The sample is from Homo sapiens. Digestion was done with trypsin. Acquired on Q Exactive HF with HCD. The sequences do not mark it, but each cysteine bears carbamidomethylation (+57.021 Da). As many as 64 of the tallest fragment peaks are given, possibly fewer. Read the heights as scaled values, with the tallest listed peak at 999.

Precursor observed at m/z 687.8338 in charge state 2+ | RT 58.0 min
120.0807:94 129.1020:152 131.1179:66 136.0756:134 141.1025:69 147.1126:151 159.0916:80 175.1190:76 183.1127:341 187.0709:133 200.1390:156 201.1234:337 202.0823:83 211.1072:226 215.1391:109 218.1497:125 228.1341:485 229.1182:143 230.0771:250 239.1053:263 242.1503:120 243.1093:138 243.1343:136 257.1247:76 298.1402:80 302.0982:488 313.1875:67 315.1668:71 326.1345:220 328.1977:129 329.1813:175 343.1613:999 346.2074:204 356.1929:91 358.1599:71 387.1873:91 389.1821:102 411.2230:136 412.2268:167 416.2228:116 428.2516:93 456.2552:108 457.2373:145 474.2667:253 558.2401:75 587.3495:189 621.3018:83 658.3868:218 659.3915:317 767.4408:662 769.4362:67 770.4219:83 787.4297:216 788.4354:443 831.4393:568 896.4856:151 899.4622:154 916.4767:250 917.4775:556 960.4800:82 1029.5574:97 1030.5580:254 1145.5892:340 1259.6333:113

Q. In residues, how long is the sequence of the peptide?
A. 12 amino acid residues.

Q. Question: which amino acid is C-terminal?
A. Arginine, R.

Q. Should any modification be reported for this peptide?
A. Yes. Reportable: oxidation on M8.

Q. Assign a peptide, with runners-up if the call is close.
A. ADDLEPIM[Oxidation]ELGR
How sure: 0.99

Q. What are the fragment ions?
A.
175.1190,y1
474.2667,y4
621.3018,y5
831.4393,y7
416.2228,y7²⁺
960.4800,y8
187.0709,b2
302.0982,b3
328.1977,y3-NH3
456.2552,y4-H2O
457.2373,y4-NH3
767.4408,y7-CH4SO
896.4856,y8-CH4SO
Another precursor seems to contribute: LNDLEEALQQAK/2 at m/z 686.36, with y1 147.1126, y2 218.1497, b2 228.1341, b3 343.1613, y3 346.2074, y5 587.3495, y6 658.3868, y7 787.4297, y8 916.4767, y9 1029.5574